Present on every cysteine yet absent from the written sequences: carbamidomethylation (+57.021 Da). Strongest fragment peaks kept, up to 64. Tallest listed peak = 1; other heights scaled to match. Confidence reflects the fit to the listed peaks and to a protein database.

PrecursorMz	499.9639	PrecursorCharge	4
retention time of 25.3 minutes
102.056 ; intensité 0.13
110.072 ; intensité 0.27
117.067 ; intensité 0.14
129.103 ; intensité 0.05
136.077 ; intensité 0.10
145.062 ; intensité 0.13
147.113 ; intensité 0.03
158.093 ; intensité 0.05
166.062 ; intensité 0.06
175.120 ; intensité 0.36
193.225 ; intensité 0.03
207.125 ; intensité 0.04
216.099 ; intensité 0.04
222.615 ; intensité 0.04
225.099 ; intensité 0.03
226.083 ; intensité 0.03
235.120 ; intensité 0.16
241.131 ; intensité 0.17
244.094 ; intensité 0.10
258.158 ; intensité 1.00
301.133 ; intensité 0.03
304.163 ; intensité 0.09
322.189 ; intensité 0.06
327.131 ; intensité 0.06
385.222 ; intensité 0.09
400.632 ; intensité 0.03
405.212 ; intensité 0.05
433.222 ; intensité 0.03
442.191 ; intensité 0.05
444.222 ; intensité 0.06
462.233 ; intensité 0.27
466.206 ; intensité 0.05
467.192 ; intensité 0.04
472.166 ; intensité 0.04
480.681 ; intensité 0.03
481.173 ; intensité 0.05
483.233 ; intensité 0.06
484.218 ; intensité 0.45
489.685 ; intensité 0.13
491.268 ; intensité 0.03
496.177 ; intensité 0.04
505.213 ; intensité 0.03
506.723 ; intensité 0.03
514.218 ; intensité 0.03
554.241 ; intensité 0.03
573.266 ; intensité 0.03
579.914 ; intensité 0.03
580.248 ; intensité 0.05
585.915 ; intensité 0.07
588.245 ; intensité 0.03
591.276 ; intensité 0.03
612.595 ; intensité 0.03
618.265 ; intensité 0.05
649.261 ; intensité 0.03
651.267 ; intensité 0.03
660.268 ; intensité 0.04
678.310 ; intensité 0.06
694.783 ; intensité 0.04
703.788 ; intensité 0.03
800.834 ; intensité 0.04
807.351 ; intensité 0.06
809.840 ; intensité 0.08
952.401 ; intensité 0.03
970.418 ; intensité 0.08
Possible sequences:
1. GSPHSSSSYHYQ[Deamidated]SEGTER, probability 99%
Formula: C82H117N25O34 | Monoisotopic mass: 1995.8195 Da | Matched intensity: 49% | Cleavages seen: 13 of 17 | Protein match: Filaggrin (FLG, P20930) | Taxon: Homo sapiens
Fragment annotation:
immonium E: 102.06
immonium H: 110.07
a2: 117.07
immonium Y: 136.08
b2: 145.06
y1-17: 158.09
y1: 175.12
int. PH-28: 207.13
y4-18^2+: 222.62
int. HS: 225.10
int. PH: 235.12
int. YH: 301.13
y2: 304.16
y3: 405.21
y4-18: 444.22
y4: 462.23
b5: 466.21
b10-18^2+: 505.21
b10^2+: 514.22
y9^2+: 554.24
y5-18: 573.27
y15^3+: 585.92
y5: 591.28
y16^3+: 618.27
b12-18^2+: 651.27
b12^2+: 660.27
y6: 678.31
b13-18^2+: 694.78
b13^2+: 703.79
y14-18^2+: 800.83
y7: 807.35
y14^2+: 809.84
y8-18: 952.40
y8: 970.42

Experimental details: Biological source: Homo sapiens. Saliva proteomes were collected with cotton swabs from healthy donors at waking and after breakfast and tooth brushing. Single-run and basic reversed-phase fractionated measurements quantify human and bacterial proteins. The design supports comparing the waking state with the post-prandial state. Conditions of this sample: material: saliva; clinical group: healthy; fraction: 1. enzyme=trypsin. The spectra were recorded with HCD fragmentation.